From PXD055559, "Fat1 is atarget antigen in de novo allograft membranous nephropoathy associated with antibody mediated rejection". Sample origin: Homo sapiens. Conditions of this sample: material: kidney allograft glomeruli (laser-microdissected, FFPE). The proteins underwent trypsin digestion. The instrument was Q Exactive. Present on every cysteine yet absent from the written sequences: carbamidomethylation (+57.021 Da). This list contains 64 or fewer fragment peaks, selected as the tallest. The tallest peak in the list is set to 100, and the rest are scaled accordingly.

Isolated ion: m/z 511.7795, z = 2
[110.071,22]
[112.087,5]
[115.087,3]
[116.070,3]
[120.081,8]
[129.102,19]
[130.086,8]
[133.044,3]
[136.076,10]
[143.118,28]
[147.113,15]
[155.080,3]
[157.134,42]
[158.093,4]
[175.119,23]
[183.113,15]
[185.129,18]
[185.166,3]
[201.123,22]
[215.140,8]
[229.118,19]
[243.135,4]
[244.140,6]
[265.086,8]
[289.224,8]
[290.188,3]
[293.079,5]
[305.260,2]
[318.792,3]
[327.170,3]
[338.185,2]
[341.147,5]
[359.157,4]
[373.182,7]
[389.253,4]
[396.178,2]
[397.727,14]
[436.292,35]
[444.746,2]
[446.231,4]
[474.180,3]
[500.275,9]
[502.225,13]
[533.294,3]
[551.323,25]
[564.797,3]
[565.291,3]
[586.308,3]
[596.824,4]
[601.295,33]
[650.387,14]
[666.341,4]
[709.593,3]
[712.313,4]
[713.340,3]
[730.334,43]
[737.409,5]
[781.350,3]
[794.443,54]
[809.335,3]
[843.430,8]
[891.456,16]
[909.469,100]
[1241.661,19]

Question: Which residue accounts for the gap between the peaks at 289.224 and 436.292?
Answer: Measured gap 147.068 versus residue mass 147.068: a match to phenylalanine (F).

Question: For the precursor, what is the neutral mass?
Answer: 1021.544 Da; that is (m/z − 1.00728) times 2.

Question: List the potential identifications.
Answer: LDGSVDFK(+14.02)K - 90%

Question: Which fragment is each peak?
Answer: 147.11 y1; 289.22 y2; 436.29 y3; 551.32 y4; 650.39 y5; 794.44 y7; 397.73 y7^2; 909.47 y8; 229.12 b2; 129.10 y1-18; 130.09 y1-17; 891.46 y8-18; 446.23 y8-18^2; 201.12 a2; 290.19 internal FK(+14.02); 359.16 internal DGSV; 120.08 imm F

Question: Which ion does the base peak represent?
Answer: m/z 909.469 corresponds to y8, i.e. the last 8 residues (DGSVDFKK), charge 1+.